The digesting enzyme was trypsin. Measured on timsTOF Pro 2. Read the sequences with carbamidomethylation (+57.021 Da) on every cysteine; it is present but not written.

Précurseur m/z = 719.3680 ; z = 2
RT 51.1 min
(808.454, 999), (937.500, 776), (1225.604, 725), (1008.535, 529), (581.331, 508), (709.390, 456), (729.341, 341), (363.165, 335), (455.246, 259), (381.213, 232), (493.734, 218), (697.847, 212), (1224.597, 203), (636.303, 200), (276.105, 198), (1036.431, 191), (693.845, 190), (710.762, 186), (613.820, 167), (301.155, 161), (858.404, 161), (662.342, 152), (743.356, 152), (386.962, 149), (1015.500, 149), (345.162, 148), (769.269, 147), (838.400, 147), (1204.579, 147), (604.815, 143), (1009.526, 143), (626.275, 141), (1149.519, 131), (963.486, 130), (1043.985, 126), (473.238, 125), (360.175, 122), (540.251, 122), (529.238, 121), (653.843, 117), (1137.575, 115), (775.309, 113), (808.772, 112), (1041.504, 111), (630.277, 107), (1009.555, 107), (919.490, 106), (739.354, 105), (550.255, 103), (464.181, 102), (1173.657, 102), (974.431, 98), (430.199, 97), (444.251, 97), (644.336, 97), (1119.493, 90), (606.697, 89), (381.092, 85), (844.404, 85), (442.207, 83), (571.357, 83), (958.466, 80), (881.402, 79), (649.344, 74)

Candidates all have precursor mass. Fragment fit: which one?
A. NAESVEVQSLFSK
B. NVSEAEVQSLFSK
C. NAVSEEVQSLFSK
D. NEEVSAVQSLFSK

Answer: B
Number of matched b and y ions: 9 for A, 14 for B, 9 for C and 8 for D.

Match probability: 0.99
Identified fragments: y3 (381.21) | y5 (581.33) | y6 (709.39) | y7 (808.45) | y8 (937.50) | y9 (1008.54) | y10 (1137.58) | y11 (1224.60) | y12 2+ (662.34) | b3 (301.16) | b4 (430.20) | b6 (630.28) | b7 (729.34) | b11 (1204.58) | y8-H2O (919.49)